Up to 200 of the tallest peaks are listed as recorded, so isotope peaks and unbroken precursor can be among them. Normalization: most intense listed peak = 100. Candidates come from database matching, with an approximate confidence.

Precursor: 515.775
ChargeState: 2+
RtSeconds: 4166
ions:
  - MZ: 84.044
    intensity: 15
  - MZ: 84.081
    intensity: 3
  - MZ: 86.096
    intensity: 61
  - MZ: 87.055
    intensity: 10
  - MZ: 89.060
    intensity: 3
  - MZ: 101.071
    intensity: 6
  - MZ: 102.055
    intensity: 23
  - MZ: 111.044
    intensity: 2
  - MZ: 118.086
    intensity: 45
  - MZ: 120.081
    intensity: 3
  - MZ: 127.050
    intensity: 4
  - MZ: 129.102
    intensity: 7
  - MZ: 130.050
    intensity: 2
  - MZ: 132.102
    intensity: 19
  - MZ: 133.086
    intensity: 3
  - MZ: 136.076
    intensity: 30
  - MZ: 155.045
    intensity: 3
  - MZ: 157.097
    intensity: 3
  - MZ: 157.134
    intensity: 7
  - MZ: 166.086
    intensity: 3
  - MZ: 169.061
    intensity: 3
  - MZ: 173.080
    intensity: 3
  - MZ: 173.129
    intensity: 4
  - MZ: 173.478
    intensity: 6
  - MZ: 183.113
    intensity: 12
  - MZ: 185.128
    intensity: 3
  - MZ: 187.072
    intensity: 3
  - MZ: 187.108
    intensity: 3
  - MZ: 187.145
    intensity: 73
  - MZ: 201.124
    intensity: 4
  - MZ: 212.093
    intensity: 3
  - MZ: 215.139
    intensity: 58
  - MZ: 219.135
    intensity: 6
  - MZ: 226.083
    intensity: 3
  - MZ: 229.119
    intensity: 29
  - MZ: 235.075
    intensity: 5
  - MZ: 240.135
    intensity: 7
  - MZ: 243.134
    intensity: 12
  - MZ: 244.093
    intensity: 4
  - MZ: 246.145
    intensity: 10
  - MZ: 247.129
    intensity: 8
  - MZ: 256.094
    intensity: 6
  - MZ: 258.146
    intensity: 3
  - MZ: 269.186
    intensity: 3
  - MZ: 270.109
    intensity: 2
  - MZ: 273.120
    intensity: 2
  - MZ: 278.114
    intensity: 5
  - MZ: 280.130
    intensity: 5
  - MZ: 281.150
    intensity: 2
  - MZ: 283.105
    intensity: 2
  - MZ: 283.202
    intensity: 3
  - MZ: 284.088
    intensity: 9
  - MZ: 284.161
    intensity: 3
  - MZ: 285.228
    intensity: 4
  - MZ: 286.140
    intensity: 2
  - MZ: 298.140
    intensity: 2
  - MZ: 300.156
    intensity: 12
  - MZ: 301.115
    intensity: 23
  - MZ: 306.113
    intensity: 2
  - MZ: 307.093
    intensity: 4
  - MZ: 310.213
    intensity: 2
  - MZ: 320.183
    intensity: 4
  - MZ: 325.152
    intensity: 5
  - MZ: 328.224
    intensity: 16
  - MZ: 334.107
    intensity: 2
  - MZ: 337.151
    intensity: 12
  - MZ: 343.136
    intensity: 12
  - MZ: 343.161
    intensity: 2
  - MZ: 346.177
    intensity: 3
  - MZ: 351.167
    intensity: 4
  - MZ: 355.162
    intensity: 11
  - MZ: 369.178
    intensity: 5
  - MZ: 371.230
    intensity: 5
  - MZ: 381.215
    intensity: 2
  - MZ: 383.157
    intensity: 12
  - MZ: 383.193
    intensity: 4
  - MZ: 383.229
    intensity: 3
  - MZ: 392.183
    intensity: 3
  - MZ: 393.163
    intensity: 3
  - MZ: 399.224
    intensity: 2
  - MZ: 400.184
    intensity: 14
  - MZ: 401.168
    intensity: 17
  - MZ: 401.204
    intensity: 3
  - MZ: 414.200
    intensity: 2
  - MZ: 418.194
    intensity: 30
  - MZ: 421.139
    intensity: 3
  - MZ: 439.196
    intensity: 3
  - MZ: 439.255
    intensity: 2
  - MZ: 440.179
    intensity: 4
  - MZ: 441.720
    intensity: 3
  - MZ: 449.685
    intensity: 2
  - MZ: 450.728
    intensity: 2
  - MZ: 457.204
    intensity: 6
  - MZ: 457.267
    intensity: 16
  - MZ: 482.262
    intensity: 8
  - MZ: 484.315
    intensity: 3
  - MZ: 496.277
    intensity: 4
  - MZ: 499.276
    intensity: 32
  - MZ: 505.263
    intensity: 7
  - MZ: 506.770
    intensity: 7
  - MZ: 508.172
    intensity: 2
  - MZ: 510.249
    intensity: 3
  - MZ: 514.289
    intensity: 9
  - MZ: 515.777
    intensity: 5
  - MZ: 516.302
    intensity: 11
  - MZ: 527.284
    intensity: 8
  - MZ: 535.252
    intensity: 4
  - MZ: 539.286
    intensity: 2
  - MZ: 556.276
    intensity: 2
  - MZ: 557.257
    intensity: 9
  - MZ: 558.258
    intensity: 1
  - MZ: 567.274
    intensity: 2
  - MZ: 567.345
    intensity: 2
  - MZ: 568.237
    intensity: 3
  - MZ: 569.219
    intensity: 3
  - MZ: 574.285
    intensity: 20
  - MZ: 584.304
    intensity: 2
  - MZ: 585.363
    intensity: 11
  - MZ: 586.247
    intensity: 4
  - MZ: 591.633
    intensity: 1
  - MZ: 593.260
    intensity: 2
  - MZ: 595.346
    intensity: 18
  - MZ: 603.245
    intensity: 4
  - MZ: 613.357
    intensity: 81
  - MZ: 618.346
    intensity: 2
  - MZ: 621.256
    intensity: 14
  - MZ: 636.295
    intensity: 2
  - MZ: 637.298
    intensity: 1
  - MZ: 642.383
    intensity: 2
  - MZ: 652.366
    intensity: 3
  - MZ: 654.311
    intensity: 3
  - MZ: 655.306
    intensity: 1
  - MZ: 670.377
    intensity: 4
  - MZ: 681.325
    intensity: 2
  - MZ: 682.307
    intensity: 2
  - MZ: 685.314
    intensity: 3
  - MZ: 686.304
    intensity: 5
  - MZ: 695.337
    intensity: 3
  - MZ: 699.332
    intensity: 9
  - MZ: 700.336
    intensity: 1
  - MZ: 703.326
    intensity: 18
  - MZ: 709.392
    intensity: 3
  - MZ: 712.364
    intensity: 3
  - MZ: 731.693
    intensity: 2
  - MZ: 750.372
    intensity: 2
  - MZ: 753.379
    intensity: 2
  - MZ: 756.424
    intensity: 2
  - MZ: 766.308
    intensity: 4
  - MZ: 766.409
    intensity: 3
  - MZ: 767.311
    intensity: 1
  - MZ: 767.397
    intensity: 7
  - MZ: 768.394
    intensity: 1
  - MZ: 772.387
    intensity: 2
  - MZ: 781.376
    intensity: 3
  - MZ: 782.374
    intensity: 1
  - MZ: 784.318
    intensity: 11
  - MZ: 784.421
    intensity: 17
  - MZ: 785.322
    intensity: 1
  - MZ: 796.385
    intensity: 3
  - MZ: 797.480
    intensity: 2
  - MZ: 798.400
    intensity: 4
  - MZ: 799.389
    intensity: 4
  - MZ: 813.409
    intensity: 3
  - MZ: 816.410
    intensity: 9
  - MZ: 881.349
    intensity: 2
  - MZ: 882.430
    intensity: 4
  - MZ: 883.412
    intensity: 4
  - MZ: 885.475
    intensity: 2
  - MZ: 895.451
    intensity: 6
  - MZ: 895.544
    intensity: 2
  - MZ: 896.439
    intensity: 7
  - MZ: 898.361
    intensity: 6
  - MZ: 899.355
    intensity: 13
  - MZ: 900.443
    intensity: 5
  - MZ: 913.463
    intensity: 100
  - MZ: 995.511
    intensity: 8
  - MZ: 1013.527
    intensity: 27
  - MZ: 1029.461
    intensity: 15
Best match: TLIEGVGNEV
Certainty: 0.99
Runners-up: n/a
Mods: none
Formula: C44H75N11O17
Calculated mass: 1029.5342 Da
Explained intensity: 58%
Bond coverage: 7 of 9
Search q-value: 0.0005
Organism: Homo sapiens
Precursor neutral mass: 1029.535 Da
Residues the ladder does not order: T1-L2, G5-V6
Peak identities: b9 (913.463) | b6 (613.357) | a2 (187.145) | imm(L/I) (86.096) | b2 (215.139) | y1 (118.086) | y4 (418.194) | y2-18 (229.119) | imm(E) (102.055) | int GNE (301.115) | y6 (574.285) | y7 (703.326) | b6-18 (595.346) | b8 (784.421) | y4-17 (401.168) | b4 (457.267) | b3 (328.224) | imm(E-18) (84.044) | y4-18 (400.184) | int IE (243.134) | a6 (585.363) | imm(N) (87.055) | y6-17 (557.257) | y8 (816.410) | y2 (247.129) | precursor-18^2 (506.770) | int GV-28 (129.102) | b9-17 (896.439) | b8-17 (767.397) | b9-18 (895.451) | y7-17 (686.304) | precursor^2 (515.777) | y8-17 (799.389) | int NE (244.093) | b5-18 (496.277) | b7 (670.377) | y8-18 (798.400) | int GV (157.097) | y7-18 (685.314) | int NE-18 (226.083) | int EG-18 (169.061) | int EG (187.072) | b8-18 (766.409) | b7-18 (652.366) | y6-18 (556.276) | int IEGV (399.224) | b4-18 (439.255) | y3-18 (343.161) | b3-18 (310.213) | int EGV (286.140) | a9 (885.475) | a8 (756.424) | int GNE-18 (283.105) | a7 (642.383) | b8-17 M+1 (768.394) | y6-17 M+1 (558.258)
Probably co-isolated: ALDNLGQTSL, charge 2, m/z 516.27; its peaks: y1 (132.102) | b2 (185.128) | y2 (219.135) | b3 (300.156) | y3 (320.183) | b4 (414.200) | y5 (505.263) | b5 (527.284) | b6 (584.304) | y6 (618.346) | b7 (712.364) | b8 (813.409) | b9 (900.443)

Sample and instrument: The sample was sourced from Homo sapiens. The study characterises the HLA class I immunopeptidome of an Ewing sarcoma cell line expressing HLA-A*02:01 to find presented epitopes of the tumour-associated antigen LOXHD1. Cells were analysed before and after interferon gamma exposure, and the eluted peptides were fractionated into pools before LC-MS. Proteolytic digestion was not part of the sample preparation. The data come from Orbitrap Fusion.